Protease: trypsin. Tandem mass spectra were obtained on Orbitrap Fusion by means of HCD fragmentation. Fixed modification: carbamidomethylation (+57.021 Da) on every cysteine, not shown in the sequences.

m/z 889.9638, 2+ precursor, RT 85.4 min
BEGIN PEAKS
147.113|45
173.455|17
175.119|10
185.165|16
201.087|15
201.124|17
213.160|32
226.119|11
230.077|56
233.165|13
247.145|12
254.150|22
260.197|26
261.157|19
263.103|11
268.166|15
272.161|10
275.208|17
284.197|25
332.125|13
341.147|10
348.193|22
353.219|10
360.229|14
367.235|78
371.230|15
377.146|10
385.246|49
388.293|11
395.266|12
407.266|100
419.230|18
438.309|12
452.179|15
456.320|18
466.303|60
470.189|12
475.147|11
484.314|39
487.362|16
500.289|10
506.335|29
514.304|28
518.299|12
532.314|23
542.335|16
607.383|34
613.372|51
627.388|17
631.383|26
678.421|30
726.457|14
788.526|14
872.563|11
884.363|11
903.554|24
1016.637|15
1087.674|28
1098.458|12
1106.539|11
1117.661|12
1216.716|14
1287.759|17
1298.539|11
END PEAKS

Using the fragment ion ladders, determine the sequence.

Given a precursor m/z of 889.9638 and a charge of 2+, the neutral mass equals 1777.913 Da.

y series, reading in from the C-terminus, initial value water plus a proton (19.018):
y1 147.113: +128.095 = K
y2 275.208: +128.095 = K
y3 388.293: +113.085 = L/I
y4 487.362: +99.069 = V
y? 788.526: +301.164 = residues not identified by this step
y? 903.554: +115.028 = D
y? 1016.637: +113.083 = L/I
y? 1087.674: +71.037 = A
y? 1216.716: +129.042 = E
y? 1287.759: +71.043 = A
Whole peptide (MH+) minus the last y ion: 491.16 = residues not identified by this step

b ladder as read from the N-terminus, with a proton (1.007) as the base:
b2 230.077: +229.070 = maybe D + N; order not shown
b3 377.146: +147.069 = F

The complement of y 1287.759 lies 115.02 from b 377.146: D

Sequence with mass gaps: [gap 229.070]FDAEALD[gap 301.164]VLKK. Mass does not tell L from I, so L stands for either.

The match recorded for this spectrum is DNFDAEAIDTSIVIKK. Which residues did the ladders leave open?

DN accounts for the 229.070 gap (calc. 229.070).
TSI accounts for the 301.164 gap (calc. 301.164).
Whole peptide: calculated 1777.910 Da, measured 1777.913.

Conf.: 0.99
Peaks accounted for: 147.113 y1, 230.077 b2, 275.208 y2, 377.146 b3, 388.293 y3, 475.147 b4-NH3, 487.362 y4, 788.526 y7, 903.554 y8, 1016.637 y9, 1087.674 y10, 1216.716 y11, 1287.759 y12